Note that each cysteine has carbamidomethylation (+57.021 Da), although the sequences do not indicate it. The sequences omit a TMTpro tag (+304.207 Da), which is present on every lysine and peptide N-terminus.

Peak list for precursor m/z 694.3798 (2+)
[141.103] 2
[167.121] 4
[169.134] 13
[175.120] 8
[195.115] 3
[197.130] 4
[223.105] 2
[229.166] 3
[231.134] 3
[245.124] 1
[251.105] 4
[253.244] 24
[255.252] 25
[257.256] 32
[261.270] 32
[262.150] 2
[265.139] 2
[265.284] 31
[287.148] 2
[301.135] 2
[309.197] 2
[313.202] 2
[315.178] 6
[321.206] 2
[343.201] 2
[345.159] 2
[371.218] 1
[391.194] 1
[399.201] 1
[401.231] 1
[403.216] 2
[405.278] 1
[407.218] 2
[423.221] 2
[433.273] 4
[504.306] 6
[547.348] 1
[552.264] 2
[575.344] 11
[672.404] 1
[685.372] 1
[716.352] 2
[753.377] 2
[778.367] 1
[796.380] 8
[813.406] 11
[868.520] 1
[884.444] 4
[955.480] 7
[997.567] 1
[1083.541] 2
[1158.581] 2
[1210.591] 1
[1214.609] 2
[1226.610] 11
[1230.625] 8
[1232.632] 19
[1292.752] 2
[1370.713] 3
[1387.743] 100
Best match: QAAPPVEESR
Estimated confidence: almost certain
Close rivals: none in contention
Calculated monoisotopic mass: 1386.7428 Da; Error: +1.6 ppm; Share of listed intensity explained: 39%; Bond coverage: 8 of 9; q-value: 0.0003; Taxon: Cricetulus griseus; Order taken from the database: P5-V6
Peak assignments:
[141.103] 2 ?
[167.121] 4 ?
[169.134] 13 ?
[175.120] 8 y1
[195.115] 3 ?
[197.130] 4 ?
[223.105] 2 ?
[229.166] 3 ?
[231.134] 3 ?
[245.124] 1 y2-NH3
[251.105] 4 ?
[253.244] 24 ?
[255.252] 25 ?
[257.256] 32 ?
[261.270] 32 ?
[262.150] 2 y2
[265.139] 2 ?
[265.284] 31 ?
[287.148] 2 ?
[301.135] 2 ?
[309.197] 2 ?
[313.202] 2 ?
[315.178] 6 ?
[321.206] 2 ?
[343.201] 2 ?
[345.159] 2 ?
[371.218] 1 ?
[391.194] 1 y3
[399.201] 1 ?
[401.231] 1 ?
[403.216] 2 ?
[405.278] 1 a1
[407.218] 2 ?
[423.221] 2 ?
[433.273] 4 b1
[504.306] 6 b2
[547.348] 1 a3
[552.264] 2 ?
[575.344] 11 b3
[672.404] 1 b4
[685.372] 1 precursor-H2O++
[716.352] 2 y6
[753.377] 2 ?
[778.367] 1 ?
[796.380] 8 y7-NH3
[813.406] 11 y7
[868.520] 1 b6
[884.444] 4 y8
[955.480] 7 y9
[997.567] 1 b7
[1083.541] 2 ?
[1158.581] 2 ?
[1210.591] 1 ?
[1214.609] 2 ?
[1226.610] 11 ?
[1230.625] 8 ?
[1232.632] 19 ?
[1292.752] 2 ?
[1370.713] 3 ?
[1387.743] 100 precursor

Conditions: The material is from Cricetulus griseus. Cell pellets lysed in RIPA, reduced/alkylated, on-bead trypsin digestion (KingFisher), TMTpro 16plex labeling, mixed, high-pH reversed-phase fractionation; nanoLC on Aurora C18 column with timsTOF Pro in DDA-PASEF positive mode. The sample: run type: fraction series; strain: CHO-K1 GS; material: cells; extract: tryptic peptides, high pH reversed-phase fraction; fraction: fraction 1. Digestion was done with trypsin. Instrument = timsTOF Pro.